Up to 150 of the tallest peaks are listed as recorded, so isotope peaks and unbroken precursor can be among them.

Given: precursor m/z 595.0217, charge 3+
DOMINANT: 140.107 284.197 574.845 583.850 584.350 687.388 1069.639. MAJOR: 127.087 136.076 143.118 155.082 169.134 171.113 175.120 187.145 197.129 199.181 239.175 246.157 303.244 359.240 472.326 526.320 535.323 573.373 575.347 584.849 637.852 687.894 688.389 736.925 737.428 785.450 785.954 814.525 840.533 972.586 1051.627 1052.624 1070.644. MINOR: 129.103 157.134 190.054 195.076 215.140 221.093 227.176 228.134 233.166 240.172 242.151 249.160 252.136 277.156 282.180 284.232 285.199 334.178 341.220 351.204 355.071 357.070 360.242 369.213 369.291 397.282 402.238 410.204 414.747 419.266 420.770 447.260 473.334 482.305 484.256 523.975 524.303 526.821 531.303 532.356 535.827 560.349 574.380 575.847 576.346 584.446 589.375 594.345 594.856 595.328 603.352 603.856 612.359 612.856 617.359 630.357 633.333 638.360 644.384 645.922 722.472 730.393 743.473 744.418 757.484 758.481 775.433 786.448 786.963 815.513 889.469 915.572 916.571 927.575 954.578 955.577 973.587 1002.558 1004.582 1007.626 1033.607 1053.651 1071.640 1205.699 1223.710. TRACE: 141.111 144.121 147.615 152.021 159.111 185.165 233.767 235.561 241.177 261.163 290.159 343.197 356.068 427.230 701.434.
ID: GILLYGPPGTGK(prop)TLIAR
Assignment confidence: good, 90%
Molecular formula: C83H139N21O22; Calculated monoisotopic mass: 1782.0404 Da; Explained intensity: 60%; Backbone bonds with an ion: 13 of 16; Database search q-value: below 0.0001; Protein: Transitional endoplasmic reticulum ATPase (VCP, P55072); Taxon: Homo sapiens; Measured neutral mass: 1782.043 Da; Order taken from the database: G1-I2, T10-K12
Fragment annotation: y11++ (583.850) | y10 (1069.639) | b3 (284.197) | y11++ isotope (584.350) | y11-H2O++ (574.845) | a2 (143.118) | y5 (573.373) | y10-H2O (1051.627) | y11-H2O++ isotope (575.347) | y10 isotope (1070.644) | b2 (171.113) | y1 (175.120) | GP-CO internal (127.087) | y3 (359.240) | TL-CO internal (187.145) | y10++ (535.323) | GP internal (155.082) | y10-H2O isotope (1052.624) | IL-CO internal (199.181) | y9 (972.586) | y4 (472.326) | imm. Y (136.076) | TL-H2O internal (197.129) | y2 (246.157) | y11++ 2nd isotope (584.849) | y10-H2O++ (526.320) | b3 isotope (285.199) | y10++ isotope (535.827) | y12-H2O++ (603.352) | y10 2nd isotope (1071.640) | b4 (397.282) | y5 isotope (574.380) | y8 (915.572) | y12++ (612.359) | IL internal (227.176) | LYG internal (334.178) | y12-H2O++ isotope (603.856) | LLYG internal (447.260) | y9 isotope (973.587) | TL internal (215.140) | YG internal (221.093) | y9-H2O (954.578) | y11-H2O++ 3rd isotope (576.346) | y12 (1223.710) | GPP internal (252.136) | y10-H2O++ isotope (526.821) | y8 isotope (916.571) | y12++ isotope (612.856) | y11-H2O++ 2nd isotope (575.847) | LY-CO internal (249.160) | y12-H2O (1205.699) | LY internal (277.156) | GK(prop) internal (242.151) | y9-H2O isotope (955.577) | y3 isotope (360.242) | b5 (560.349) | PPGTG internal (410.204) | TGK(prop) internal (343.197) | a2 isotope (144.121)

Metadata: This one is from Homo sapiens. The peptides result from digestion with trypsin. Mass spectrometer: Q Exactive HF. Fragmentation method: HCD.